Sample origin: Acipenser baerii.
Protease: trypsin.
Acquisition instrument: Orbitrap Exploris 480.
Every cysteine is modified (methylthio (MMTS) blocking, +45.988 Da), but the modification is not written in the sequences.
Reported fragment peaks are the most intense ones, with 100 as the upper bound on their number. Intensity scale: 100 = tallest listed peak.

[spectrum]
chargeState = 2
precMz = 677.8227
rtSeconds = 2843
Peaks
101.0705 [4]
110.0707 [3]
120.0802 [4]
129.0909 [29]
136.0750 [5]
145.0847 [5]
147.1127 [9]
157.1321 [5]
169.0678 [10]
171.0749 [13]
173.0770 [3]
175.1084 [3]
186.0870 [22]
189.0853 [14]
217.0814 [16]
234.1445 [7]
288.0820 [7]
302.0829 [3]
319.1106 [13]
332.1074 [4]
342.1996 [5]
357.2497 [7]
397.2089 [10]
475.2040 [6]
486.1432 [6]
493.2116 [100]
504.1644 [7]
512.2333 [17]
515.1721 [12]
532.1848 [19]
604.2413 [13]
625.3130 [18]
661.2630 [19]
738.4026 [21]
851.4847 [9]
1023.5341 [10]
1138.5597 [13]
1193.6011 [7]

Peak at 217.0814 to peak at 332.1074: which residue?
Here the gap is 115.0260, a match for aspartate (D) with its residue mass of 115.0269.

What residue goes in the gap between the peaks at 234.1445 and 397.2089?
The gap is 163.0644, which matches tyrosine (Y), residue mass 163.0633.

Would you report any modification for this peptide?
No.

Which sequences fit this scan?
* TDDGDILIDYSK (confident)

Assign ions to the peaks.
136.0750: Y immonium
147.1127: y1
189.0853: a2
217.0814: b2
234.1445: y2
288.0820: int. DDG
332.1074: b3
342.1996: int. DIL
397.2089: y3
486.1432: b5-H2O
512.2333: y4
625.3130: y5
738.4026: y6
851.4847: y7
1023.5341: y9
1138.5597: y10

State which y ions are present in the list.
y1, y2, y3, y4, y5, y6, y7, y9 and y10.

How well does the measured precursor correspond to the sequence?
The error is +0.6 ppm, given a calculated m/z of 677.8223.